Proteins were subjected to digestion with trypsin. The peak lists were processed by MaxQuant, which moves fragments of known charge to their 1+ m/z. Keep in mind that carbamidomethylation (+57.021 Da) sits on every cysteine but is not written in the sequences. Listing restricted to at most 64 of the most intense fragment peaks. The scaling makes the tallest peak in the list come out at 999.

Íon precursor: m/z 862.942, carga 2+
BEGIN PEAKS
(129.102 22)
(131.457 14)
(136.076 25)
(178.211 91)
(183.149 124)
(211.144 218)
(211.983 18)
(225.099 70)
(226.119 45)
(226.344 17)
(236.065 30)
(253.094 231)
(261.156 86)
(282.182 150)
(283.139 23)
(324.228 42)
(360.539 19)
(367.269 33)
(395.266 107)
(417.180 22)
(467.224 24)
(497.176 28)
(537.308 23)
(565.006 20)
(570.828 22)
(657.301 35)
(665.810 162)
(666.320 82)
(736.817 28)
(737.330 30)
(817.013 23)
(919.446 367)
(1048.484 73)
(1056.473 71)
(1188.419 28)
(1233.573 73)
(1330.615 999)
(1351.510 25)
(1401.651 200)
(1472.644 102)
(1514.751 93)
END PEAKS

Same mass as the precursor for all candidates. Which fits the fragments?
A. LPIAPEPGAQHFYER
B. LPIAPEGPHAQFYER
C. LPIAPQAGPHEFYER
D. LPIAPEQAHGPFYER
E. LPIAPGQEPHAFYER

E (LPIAPGQEPHAFYER). Number of matched b and y ions: 9 for A, 9 for B, 9 for C, 9 for D and 11 for E.

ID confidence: 0.99
Ion assignments:
136.08	Y immonium
183.15	a(2)
211.14	b(2)
226.12	internal APG
282.18	internal PIA
283.14	internal PGQ
324.23	b(3)
367.27	a(4)
395.27	b(4)
467.22	y(3)
657.30	y(11)-NH3++
665.81	y(11)++
919.45	y(7)
1048.48	y(8)
1233.57	y(10)
1330.62	y(11)
1401.65	y(12)
1514.75	y(13)